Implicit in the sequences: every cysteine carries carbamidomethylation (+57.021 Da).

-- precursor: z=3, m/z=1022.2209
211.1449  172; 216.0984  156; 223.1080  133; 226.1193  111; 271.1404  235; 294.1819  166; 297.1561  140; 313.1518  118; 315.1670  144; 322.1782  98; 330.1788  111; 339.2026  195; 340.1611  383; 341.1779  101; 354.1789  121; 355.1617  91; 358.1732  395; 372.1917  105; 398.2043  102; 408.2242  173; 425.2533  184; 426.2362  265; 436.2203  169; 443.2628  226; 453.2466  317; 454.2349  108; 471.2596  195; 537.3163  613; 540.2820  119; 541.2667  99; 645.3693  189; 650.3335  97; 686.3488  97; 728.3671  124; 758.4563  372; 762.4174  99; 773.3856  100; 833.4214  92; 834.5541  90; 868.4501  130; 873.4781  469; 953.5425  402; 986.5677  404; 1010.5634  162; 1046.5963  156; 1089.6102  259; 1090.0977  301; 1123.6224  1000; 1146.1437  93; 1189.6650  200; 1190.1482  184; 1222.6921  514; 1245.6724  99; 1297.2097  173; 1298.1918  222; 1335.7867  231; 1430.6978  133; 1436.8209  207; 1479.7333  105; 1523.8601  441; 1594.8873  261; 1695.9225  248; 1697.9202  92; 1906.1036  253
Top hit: GVNSLSQSLSANPLTASTLVHLDLSGNVLR via the M+1 peak
ID confidence: good
Other possibilities: none
Modified residues: none
Intensity explained: 70%
Source protein: F-actin-uncapping protein LRRC16A (CARMIL1, Q5VZK9)
Species: Homo sapiens
Neutral mass: 3063.641 Da (M+1 peak)
Order taken from the database: G1-N3, S6-Q7, S10-A11, P13-L14, S25-R30
Annotated peaks: 645.37: y6+ | 758.46: y7+ | 873.48: y8+ | 986.57: y9+ | 1123.62: y10+ | 1222.69: y11+ | 1335.79: y12+ | 1436.82: y13+ | 1523.86: y14+ | 762.42: y14++ | 1594.89: y15+ | 1695.92: y16+ | 1906.10: y18+ | 953.54: y18++ | 1010.56: y19++ | 1089.61: y21++ | 1146.14: y22++ | 1189.67: y23++ | 1297.21: y25++ | 271.14: b3+ | 358.17: b4+ | 471.26: b5+ | 686.35: b7+ | 773.39: b8+ | 340.16: b4-H2O+ | 453.25: b5-H2O+ | 454.23: b5-NH3+ | 540.28: b6-H2O+ | 541.27: b6-NH3+ | 868.45: b9-H2O+ | 330.18: a4+ | 443.26: a5+ | 211.14: internal PL | 216.10: internal SQ | 297.16: internal NSL-H2O | 315.17: internal NSL | 372.19: internal LSGN | 426.24: internal NPLT

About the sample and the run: The sample comes from Homo sapiens. Conditions of this sample: material: cell line; strain: JHOS4. The digesting enzyme was trypsin. MS/MS fragmentation: HCD.